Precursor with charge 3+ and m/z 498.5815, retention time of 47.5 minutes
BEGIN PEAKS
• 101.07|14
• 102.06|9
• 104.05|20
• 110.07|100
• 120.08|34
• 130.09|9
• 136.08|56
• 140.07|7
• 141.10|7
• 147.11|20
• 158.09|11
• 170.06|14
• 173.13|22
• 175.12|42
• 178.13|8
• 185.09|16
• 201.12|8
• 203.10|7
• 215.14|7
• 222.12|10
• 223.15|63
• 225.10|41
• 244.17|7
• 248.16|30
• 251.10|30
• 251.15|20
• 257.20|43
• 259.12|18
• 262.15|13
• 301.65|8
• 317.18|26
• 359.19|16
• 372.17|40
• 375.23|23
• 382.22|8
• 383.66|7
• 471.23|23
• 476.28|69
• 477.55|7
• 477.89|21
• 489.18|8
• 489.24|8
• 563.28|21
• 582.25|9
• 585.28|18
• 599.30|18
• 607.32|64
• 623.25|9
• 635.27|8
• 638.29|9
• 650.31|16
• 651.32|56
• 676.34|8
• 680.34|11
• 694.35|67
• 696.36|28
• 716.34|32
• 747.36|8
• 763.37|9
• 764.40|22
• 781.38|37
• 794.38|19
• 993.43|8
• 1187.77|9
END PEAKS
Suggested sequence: SHFVNQSSMTLSR (probable, 90%)
Mods: none
Chemical formula: C62H100N20O21S
Intensity explained: 45%
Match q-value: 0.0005
Precursor neutral mass: 1492.723 Da
Peak identities: 101.07 (immonium Q), 104.05 (immonium M), 110.07 (immonium H), 120.08 (immonium F), 158.09 (y1-NH3), 173.13 (int LS-CO), 175.12 (y1), 201.12 (int LS), 215.14 (int TL), 225.10 (b2), 262.15 (y2), 372.17 (b3), 375.23 (y3), 471.23 (b4), 476.28 (y4), 585.28 (b5), 607.32 (y5), 676.34 (y6-H2O), 694.35 (y6), 747.36 (precursor++), 763.37 (y7-H2O)

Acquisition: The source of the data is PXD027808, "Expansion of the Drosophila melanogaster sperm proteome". The sample analysed here came from Drosophila melanogaster. The sample: strain: w1118; material: sperm from seminal vesicles; time: 7 days old; medium: cornmeal medium. The digesting enzyme was trypsin. Measurements were performed with Q Exactive as the instrument.